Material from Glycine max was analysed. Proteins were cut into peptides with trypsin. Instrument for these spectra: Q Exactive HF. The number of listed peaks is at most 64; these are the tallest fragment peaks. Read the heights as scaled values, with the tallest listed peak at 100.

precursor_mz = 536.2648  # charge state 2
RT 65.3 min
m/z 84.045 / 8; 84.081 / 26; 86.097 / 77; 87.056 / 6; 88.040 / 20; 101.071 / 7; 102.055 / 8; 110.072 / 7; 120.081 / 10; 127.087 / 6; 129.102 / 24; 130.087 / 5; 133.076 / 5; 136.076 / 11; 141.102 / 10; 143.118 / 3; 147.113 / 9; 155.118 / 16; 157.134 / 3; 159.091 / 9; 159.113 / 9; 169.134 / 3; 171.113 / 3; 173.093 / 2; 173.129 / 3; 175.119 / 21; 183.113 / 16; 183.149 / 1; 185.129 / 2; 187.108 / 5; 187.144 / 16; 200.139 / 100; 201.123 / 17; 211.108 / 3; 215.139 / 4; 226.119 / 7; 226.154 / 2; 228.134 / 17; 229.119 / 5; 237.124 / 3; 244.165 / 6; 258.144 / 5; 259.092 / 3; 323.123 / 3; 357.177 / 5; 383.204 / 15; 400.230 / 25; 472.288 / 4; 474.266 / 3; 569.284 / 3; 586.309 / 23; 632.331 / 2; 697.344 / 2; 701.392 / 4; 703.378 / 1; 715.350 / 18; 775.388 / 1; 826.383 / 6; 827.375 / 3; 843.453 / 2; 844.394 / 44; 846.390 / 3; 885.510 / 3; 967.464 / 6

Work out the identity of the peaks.
175.119	y1 +R
400.230	y3 +PQ
586.309	y4 +W
715.350	y5 +E
844.394	y6 +E
228.134	b2 +NI
357.177	b3 +E
383.204	y3-NH3
569.284	y4-NH3
697.344	y5-H2O
826.383	y6-H2O
827.375	y6-NH3
211.108	b2-NH3
87.056	a1
200.139	a2
226.119	internal-PQ
259.092	internal-EE
84.045	E-H2O immonium
86.097	L/I immonium
101.071	Q immonium
102.055	E immonium
159.091	W immonium

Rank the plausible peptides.
- NIEEWPQR	almost certain
Probably co-isolated: SVAIINPTTR (2+, m/z 536.31): b2 187.108, b3 258.144, y4 474.266, y6 701.392, y8 885.510